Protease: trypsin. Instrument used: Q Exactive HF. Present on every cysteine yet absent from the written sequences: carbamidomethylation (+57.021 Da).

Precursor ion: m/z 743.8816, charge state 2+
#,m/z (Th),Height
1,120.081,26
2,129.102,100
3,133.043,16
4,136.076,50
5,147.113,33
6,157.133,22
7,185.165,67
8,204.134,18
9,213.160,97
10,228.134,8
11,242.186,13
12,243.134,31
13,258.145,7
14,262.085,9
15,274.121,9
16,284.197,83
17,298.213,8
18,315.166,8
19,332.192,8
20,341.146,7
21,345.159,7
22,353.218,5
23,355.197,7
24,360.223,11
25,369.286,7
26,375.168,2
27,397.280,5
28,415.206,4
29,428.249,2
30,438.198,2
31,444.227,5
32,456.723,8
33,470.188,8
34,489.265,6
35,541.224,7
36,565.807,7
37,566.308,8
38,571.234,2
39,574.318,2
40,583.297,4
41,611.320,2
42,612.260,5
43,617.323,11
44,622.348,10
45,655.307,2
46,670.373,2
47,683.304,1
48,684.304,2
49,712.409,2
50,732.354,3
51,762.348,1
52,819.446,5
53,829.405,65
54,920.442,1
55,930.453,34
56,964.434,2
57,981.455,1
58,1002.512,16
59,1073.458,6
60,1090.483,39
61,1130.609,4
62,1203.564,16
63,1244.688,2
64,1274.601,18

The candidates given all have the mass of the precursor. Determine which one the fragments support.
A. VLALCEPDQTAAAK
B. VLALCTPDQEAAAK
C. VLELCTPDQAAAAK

Best fit: B
Matched b and y ions stand at 9 for A, 14 for B and 4 for C.

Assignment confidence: near certain, 99%
Ions assigned: y1 (147.11), y4 (360.22), y5 (489.27), y6 (617.32), y7 (732.35), y8 (829.41), y8++ (415.21), y9 (930.45), y10 (1090.48), y11 (1203.56), y12 (1274.60), b2 (213.16), b3 (284.20), b4 (397.28), y1-H2O (129.10), y9-H2O++ (456.72), y10-NH3 (1073.46), a2 (185.17), a4 (369.29), internal-CT (262.09), internal-LC (274.12), internal-LAL (298.21), internal-PDQ (341.15), internal-ALC (345.16), internal-LCT (375.17), internal-PDQE (470.19), internal-PDQEA (541.22), internal-PDQEAA (612.26), imm(C(cam)) (133.04)